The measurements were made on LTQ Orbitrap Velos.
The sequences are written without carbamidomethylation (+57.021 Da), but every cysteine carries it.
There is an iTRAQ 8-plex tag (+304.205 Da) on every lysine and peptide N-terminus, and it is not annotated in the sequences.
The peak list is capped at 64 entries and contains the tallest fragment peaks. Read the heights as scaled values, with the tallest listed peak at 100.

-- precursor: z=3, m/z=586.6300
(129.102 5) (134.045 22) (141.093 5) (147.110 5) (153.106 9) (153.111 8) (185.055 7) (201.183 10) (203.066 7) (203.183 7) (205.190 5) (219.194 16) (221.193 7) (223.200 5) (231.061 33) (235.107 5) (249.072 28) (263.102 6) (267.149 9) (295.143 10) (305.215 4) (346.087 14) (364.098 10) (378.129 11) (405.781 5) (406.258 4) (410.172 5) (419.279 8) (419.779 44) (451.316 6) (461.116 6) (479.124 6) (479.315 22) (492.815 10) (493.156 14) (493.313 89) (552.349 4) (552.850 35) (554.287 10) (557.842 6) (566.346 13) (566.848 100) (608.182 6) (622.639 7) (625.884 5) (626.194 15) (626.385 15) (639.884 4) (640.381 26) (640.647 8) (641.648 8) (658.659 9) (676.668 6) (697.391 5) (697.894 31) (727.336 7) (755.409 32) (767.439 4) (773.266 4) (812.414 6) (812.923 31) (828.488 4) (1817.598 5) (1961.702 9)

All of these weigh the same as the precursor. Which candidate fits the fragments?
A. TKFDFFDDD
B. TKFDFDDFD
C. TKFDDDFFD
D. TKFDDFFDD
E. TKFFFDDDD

Best fit: E
Matched fragment ions of the b and y series: 10 for A, 6 for B, 6 for C, 8 for D and 14 for E.

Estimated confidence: 0.99
Assignments: 566.848 -> b4++, 493.313 -> b3++, 419.779 -> b2++, 231.061 -> y2-H2O+, 755.409 -> b7++, 812.923 -> b8++, 697.894 -> b6++, 249.072 -> y2+, 640.381 -> b5++, 134.045 -> y1+, 626.194 -> y5+, 493.156 -> int. FDDD, 346.087 -> y3-H2O+, 378.129 -> int. FDD, 295.143 -> int. FF, 364.098 -> y3+, 267.149 -> int. FF-CO, 608.182 -> y5-H2O+, 557.842 -> b4-H2O++, 263.102 -> int. FD, 461.116 -> y4-H2O+, 479.124 -> y4+, 410.172 -> int. FFD, 235.107 -> int. FD-CO, 406.258 -> b1+, 773.266 -> y6+, 305.215 -> tag ion